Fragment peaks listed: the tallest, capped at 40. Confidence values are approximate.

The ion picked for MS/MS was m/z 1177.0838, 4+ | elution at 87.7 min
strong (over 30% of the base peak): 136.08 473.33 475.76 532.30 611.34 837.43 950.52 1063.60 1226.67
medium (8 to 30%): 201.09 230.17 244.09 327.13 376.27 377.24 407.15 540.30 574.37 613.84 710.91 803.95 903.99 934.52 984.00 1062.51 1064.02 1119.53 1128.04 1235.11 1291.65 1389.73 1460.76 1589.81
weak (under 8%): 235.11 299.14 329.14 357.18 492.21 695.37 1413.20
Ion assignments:
| m/z | ion |
|---|---|
| 136.08 | immonium Y |
| 201.09 | internal AE |
| 230.17 | cleaved tag |
| 235.11 | internal YA |
| 244.09 | internal NE |
| 299.14 | internal YY-CO |
| 327.13 | internal YY |
| 329.14 | internal AEQ |
| 357.18 | internal NEI |
| 376.27 | y1 |
| 377.24 | b1 |
| 407.15 | internal YNE |
| 473.33 | y2 |
| 492.21 | internal YAEQ |
| 540.30 | b2 |
| 574.37 | y3 |
| 611.34 | b3 |
| 710.91 | y8^2 |
| 803.95 | y10^2 |
| 837.43 | b5 |
| 903.99 | y12^2 |
| 934.52 | y6 |
| 950.52 | b6 |
| 984.00 | y13^2 |
| 1063.60 | b7 |
| 1064.02 | y14^2 |
| 1119.53 | y15-NH3^2 |
| 1128.04 | y15^2 |
| 1226.67 | b8 |
| 1235.11 | y17^2 |
| 1291.65 | y18^2 |
| 1389.73 | b9 |
| 1413.20 | y20^2 |
| 1460.76 | b10 |
| 1589.81 | b11 |
Candidate peptides:
1. (+229.16)-FYAPELLYYAEQYNEILTQC(+57.02)C(+57.02)AEADK(+229.16)ESC(+57.02)LTPK(+229.16) - almost certain, 99%
Modified residues: a TMT 6/10/11-plex tag on the N-terminus, carbamidomethylation on C20, carbamidomethylation on C21, a TMT 6/10/11-plex tag on K26, carbamidomethylation on C29 and a TMT 6/10/11-plex tag on K33; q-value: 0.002; Protein: Albumin (Alb, P07724); Location: 173-205; Organism: Mus musculus; Measured neutral mass: 4704.306 Da; Cleavage: one end was not made by the enzyme; Residues the ladder does not order: P4-E5, Q12-Y13, N14-E15, L17-T18, A22-E23, A24-D25, K26-E27, S28-L30

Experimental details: Organism: Mus musculus. Recorded for this sample: strain: C57BL/6N; sex: male and female mixed in TMT set. Protein digestion was performed with trypsin. Instrument: Orbitrap Exploris 240 (fragmentation by HCD).